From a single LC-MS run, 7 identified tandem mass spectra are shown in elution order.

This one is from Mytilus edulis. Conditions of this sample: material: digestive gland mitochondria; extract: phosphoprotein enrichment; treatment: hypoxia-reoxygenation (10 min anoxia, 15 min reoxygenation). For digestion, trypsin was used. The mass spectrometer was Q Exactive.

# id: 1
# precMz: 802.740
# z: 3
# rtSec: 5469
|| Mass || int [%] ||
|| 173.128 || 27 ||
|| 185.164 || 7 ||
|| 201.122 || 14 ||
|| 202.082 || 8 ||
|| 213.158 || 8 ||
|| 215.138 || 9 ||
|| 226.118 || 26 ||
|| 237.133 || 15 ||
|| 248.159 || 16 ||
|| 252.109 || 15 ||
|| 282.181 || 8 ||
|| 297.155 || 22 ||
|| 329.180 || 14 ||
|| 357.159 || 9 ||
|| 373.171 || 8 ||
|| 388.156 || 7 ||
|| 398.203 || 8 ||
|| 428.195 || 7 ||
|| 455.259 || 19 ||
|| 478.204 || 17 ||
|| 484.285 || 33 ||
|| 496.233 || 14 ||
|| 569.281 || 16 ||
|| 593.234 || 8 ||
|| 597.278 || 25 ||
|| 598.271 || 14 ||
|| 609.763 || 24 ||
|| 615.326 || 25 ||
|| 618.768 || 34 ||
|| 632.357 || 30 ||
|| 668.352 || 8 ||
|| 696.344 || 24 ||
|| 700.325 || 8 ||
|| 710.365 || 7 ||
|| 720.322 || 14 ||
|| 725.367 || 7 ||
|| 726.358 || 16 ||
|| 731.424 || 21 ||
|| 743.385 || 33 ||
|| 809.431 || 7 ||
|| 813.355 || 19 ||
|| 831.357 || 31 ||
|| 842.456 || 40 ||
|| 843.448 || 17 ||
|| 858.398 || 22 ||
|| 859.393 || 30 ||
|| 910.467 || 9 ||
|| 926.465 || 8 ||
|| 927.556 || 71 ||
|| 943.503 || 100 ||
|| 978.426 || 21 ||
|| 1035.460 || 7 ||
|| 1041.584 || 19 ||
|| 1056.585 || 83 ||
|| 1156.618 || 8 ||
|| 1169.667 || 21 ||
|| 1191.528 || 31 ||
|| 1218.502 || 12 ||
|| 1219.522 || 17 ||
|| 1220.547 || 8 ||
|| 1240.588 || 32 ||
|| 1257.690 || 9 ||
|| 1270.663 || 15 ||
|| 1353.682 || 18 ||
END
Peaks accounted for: 248.159 y2 +TK, 484.285 y4 +HV, 615.326 y5 +M, 743.385 y6 +Q, 842.456 y7 +V, 943.503 y8 +T, 1056.585 y9 +L, 1169.667 y10 +L, 357.159 b3 +MPQ, 428.195 b4 +A, 831.357 b8, 978.426 b9 +F, 1035.460 b10 +G, 725.367 y6-H2O, 726.358 y6-NH3, 926.465 y8-NH3, 843.448 y15-NH3++, 598.271 b6-H2O, 813.355 b8-H2O, 1218.502 b12-H2O, 1219.522 b12-NH3, 173.128 internal SL-CO, 201.122 internal SL, 202.082 internal NS, 215.138 internal LT, 226.118 internal PQ, 237.133 internal HV, 297.155 internal PQA, 329.180 internal TVQ, 398.203 internal PQAT, 496.233 internal VQMH
Best hit: MPQATSSQFGNSLLTVQMHVTK selected as M+1
Probability: 0.98
Mods: none; Protein's organism: Mytilus edulis; Order taken from the database: M1-Q3, T5-Q8, N11-S12, H19-V20, T21-K22

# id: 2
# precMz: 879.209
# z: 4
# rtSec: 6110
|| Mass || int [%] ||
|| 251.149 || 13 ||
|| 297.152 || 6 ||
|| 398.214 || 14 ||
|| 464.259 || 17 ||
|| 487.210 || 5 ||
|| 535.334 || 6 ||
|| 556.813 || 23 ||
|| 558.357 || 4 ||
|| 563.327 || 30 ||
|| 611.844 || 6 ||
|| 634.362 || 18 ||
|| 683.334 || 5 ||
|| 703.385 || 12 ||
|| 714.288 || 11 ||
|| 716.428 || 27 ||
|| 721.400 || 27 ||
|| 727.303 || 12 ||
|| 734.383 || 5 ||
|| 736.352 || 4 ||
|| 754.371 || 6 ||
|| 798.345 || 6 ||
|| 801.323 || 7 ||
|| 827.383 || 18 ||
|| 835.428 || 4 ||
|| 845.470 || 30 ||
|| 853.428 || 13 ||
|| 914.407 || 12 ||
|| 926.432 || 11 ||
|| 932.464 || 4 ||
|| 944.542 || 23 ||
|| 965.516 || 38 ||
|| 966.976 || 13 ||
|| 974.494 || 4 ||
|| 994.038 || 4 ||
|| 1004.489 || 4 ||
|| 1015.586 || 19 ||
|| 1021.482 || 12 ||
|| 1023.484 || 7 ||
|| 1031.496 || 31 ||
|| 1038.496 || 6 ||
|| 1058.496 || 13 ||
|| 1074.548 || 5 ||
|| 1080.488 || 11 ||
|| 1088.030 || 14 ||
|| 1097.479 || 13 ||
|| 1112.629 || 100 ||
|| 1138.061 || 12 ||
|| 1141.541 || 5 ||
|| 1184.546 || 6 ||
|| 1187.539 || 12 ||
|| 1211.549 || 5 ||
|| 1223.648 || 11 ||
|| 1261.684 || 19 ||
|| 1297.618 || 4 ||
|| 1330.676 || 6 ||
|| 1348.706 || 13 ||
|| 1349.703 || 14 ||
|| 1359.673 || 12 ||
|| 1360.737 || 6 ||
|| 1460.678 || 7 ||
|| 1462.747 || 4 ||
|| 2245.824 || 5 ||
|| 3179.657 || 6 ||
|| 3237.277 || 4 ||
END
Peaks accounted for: 558.357 y5, 716.428 y7 +GT, 845.470 y8 +E, 944.542 y9 +V, 1015.586 y10 +A, 1112.629 y11 +P, 556.813 y11++, 464.259 b4, 563.327 b5 +V, 634.362 b6 +A, 721.400 b7 +S, 965.516 b9 +PF, 1261.684 b12 +PAQ, 1348.706 b13 +S, 966.976 b18++, 1031.496 b19++ +E, 1088.030 b20++ +I, 1223.648 y12-NH3, 611.844 y12-H2O++, 1074.548 y20-H2O++, 703.385 b7-H2O, 1330.676 b13-H2O, 535.334 a5, 251.149 internal IH, 297.152 internal PAQ, 714.288 internal PKDEN[Deamidated]E, 1349.703 b13 M+1
Best hit: NVIHVASPFPAQSPKDEN[Deamidated]EIVQPAVEGTQAVLK
Probability: 0.90
Mods: deamidation on N18; Protein's organism: Mytilus edulis; Order taken from the database: N1-H4, P8-F9, P10-Q12, P14-N18, V21-Q22, G27-T28, Q29-K33

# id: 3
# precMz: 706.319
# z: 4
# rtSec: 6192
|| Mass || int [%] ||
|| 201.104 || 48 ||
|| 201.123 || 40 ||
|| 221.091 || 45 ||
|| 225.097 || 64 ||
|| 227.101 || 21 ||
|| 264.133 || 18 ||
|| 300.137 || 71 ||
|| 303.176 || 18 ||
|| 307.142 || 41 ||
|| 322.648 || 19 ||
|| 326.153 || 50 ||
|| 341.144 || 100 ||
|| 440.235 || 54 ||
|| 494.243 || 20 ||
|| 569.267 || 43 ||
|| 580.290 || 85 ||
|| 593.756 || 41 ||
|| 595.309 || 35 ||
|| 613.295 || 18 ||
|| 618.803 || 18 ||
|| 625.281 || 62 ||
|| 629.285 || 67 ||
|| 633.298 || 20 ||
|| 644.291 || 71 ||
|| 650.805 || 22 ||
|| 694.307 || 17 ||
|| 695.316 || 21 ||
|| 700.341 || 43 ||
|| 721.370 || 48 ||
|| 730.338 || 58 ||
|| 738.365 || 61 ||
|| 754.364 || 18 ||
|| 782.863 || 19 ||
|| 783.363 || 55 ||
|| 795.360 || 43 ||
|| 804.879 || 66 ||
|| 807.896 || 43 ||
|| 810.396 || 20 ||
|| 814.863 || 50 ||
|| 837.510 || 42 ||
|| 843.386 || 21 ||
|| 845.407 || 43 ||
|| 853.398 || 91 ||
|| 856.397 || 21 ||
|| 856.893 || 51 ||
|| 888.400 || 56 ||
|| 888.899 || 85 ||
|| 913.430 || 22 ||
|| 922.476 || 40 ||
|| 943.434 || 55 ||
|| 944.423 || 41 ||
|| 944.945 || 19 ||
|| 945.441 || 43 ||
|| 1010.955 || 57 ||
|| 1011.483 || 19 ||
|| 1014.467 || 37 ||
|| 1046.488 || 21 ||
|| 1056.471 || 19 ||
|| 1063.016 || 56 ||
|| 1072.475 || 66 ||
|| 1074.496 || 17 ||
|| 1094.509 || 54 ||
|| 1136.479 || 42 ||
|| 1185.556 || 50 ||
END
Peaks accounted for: 303.176 y2 +QR, 440.235 y3 +H, 644.291 y5 +GM[Oxidation], 322.648 y5++, 1136.479 y9, 625.281 y10++ +I, 814.863 y14++, 888.400 y15++ +F, 944.945 y16++ +I, 1094.509 y19++ +PAM, 221.091 b2 +GY, 580.290 y5-CH4SO, 695.316 y6-CH4SO, 943.434 y8-CH4SO, 1072.475 y9-CH4SO, 1185.556 y10-CH4SO, 782.863 y14-CH4SO++, 856.397 y15-CH4SO++, 300.137 internal MPA, 326.153 internal PPM, 494.243 internal PPMPA, 783.363 y14-CH4SO++ M+1, 856.893 y15-CH4SO++ M+1, 888.899 y15++ M+1, 945.441 y16++ M+1
Best hit: GYSPPMPAMIFGQGHIETFDGM[Oxidation]HQR selected as M+2
Probability: 0.90
Mods: oxidation on M22; Protein's organism: Mytilus edulis; Order taken from the database: G1-Y2, S3-M6, P7-M9, G12-H15, E17-D20, G21-M22, Q24-R25

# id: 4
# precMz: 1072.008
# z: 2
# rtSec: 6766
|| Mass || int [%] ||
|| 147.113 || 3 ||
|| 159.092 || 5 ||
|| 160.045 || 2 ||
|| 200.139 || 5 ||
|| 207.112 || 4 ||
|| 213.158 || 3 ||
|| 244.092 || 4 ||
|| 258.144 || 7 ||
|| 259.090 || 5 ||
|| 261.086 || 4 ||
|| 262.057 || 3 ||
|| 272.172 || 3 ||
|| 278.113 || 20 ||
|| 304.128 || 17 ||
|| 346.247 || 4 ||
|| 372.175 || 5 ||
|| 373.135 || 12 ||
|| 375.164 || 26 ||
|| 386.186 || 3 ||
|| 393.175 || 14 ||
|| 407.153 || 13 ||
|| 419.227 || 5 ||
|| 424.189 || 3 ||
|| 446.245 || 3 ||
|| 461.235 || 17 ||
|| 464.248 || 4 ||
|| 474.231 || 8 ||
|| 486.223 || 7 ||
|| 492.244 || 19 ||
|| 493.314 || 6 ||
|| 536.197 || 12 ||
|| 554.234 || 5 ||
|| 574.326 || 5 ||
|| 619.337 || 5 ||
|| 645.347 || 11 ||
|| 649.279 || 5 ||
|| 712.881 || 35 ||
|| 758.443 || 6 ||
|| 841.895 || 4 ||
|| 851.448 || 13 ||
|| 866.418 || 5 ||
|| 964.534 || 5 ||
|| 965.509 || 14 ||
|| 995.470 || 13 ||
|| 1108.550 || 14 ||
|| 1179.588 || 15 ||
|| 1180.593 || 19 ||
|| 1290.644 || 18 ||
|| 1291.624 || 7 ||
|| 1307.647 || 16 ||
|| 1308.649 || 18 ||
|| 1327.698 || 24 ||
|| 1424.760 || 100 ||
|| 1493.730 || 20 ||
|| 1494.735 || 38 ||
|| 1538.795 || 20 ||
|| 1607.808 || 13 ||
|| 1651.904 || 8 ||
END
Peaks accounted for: 147.113 y1 +K, 346.247 y3 +AK, 493.314 y4 +F, 866.418 y7 +EDE, 995.470 y8 +E, 1108.550 y9 +L, 1179.588 y10 +A, 1307.647 y11 +Q, 1493.730 y12 +W, 278.113 b2 +YN, 407.153 b3 +E, 536.197 b4 +E, 649.279 b5 +L, 261.086 b2-NH3, 372.175 internal EEL, 373.135 internal NEE, 159.092 imm. W, 1180.593 y10 M+1, 1308.649 y11 M+1, 1494.735 y12 M+1
Best hit: YNEELWQALEEDEFAKK selected as M+1
Probability: 0.99
Mods: none; Protein's organism: Mytilus edulis; Order taken from the database: Y1-N2, E11-E13, A15-K16

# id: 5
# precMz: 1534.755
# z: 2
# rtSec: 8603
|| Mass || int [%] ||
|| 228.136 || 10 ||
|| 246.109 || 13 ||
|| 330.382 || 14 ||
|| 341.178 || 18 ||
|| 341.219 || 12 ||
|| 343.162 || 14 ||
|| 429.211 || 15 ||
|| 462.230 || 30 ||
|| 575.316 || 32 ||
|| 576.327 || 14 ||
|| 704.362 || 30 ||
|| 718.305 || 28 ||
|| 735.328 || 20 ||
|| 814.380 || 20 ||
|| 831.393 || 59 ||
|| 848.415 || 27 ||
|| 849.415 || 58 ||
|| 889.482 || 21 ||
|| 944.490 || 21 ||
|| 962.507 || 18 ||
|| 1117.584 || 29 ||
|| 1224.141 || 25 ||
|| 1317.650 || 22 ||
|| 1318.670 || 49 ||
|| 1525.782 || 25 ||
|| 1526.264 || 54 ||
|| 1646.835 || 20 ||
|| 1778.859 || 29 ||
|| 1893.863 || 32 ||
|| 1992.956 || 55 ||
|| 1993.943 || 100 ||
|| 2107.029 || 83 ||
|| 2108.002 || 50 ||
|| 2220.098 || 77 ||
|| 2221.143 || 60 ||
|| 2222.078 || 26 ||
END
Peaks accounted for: 462.230 y3 +WEK, 575.316 y4 +L, 704.362 y5 +E, 889.482 y7 +GK, 1117.584 y9 +EV, 1317.650 y11 +AE, 1992.956 y17, 246.109 b3 +SGT, 735.328 b7, 848.415 b8 +I, 341.178 b4-H2O, 718.305 b7-NH3, 831.393 b8-NH3, 944.490 b9-NH3, 341.219 internal NIL, 343.162 internal DNI, 429.211 internal ELW, 849.415 b8 M+1, 1993.943 y17 M+1
Best hit: SGTIFDNILITDDESKAEEVGKELWEK selected as M+2
Probability: 0.90
Mods: none; Protein's organism: Mytilus edulis; Order taken from the database: S1-T3, I4-N7, T11-K16, A17-E18, E19-V20, G21-K22, W25-K27

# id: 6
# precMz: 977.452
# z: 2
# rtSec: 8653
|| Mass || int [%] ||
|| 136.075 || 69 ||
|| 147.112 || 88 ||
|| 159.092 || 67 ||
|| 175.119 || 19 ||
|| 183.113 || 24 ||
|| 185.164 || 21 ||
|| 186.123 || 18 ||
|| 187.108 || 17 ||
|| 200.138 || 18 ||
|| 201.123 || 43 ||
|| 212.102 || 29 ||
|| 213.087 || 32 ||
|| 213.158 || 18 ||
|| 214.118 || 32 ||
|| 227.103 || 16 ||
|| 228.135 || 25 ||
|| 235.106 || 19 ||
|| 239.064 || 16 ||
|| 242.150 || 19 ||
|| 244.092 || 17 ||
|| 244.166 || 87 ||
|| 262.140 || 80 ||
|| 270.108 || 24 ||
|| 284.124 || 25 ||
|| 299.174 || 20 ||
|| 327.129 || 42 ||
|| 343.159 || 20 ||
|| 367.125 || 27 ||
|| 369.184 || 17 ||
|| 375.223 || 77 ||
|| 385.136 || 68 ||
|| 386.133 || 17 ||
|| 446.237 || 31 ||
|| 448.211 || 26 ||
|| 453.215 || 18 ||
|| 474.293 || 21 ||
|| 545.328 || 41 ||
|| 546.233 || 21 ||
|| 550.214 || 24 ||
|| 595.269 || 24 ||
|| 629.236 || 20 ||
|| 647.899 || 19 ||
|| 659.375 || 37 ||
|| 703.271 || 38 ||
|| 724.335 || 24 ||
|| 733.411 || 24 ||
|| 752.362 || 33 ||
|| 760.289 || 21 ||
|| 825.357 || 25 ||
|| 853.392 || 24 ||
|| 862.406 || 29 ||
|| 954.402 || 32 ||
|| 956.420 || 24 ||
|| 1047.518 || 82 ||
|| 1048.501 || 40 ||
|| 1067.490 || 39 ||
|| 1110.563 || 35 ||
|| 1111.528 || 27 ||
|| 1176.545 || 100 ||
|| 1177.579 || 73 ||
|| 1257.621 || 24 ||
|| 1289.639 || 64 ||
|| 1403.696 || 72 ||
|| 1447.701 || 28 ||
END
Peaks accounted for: 147.112 y1 +K, 262.140 y2 +D, 375.223 y3 +I, 474.293 y4 +V, 545.328 y5 +A, 659.375 y6 +N, 1047.518 y9 +DC[Carbamidomethyl]I, 1176.545 y10 +E, 1289.639 y11 +L, 1403.696 y12 +N, 550.214 b5, 270.108 b3-H2O, 385.136 b4-H2O
Best hit: EGTDFNLEDC[Carbamidomethyl]INAVIDK selected as M+1
Probability: 0.99
Mods: carbamidomethylation on C10; Protein's organism: Mytilus edulis; Order taken from the database: E1-F5, D9-I11

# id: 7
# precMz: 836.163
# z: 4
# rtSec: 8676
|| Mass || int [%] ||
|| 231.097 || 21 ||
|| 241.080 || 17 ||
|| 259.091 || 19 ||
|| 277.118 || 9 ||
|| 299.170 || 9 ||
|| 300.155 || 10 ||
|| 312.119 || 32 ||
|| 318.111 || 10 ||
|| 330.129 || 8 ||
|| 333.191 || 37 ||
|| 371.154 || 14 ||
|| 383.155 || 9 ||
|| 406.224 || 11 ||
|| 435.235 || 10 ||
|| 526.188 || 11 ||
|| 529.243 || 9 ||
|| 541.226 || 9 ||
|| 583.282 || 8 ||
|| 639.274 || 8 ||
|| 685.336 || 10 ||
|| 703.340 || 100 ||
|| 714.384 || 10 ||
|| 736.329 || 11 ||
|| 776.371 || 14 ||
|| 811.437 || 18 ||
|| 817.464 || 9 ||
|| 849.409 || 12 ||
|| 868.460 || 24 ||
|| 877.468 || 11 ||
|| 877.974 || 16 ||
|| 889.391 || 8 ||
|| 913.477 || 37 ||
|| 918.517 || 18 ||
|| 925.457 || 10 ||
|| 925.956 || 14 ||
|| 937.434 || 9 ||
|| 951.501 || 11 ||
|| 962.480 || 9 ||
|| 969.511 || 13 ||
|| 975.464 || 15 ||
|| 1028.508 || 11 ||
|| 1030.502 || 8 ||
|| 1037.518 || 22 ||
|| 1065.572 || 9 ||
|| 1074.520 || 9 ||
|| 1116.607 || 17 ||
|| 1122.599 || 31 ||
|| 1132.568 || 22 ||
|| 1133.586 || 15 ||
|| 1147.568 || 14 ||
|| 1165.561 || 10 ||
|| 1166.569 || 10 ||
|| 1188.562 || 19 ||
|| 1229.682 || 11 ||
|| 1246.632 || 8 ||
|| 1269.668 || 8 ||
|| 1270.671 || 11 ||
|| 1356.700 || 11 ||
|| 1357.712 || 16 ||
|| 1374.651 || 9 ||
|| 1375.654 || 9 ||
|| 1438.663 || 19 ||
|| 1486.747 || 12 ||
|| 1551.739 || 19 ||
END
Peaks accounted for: 333.191 y2 +WK, 703.340 y6, 913.477 y8 +PI, 1028.508 y9 +D, 1165.561 y10 +H, 583.282 y10++, 1438.663 y13 +GSE, 1551.739 y14 +L, 776.371 y14++, 925.457 y17++ +NAI, 259.091 b2 +EE, 330.129 b3 +A, 685.336 y6-H2O, 241.080 b2-H2O, 312.119 b3-H2O, 383.155 b4-H2O, 541.226 b6-H2O, 1074.520 b11-H2O, 1188.562 b12-H2O, 1374.651 b13-H2O, 231.097 a2, 299.170 internal NAI, 300.155 internal TPT, 371.154 internal PGTD, 435.235 internal PTHV, 925.956 y17++ M+1, 1166.569 y10 M+1, 1375.654 b13-H2O M+1
Best hit: EEAAGTPTHVVNWVNAILGSEHDPIPGTDWK selected as M+1
Probability: 0.90
Mods: none; Protein's organism: Mytilus edulis; Order taken from the database: A4-V14, N15-I17, G19-E21, P24-I25, P26-D29, W30-K31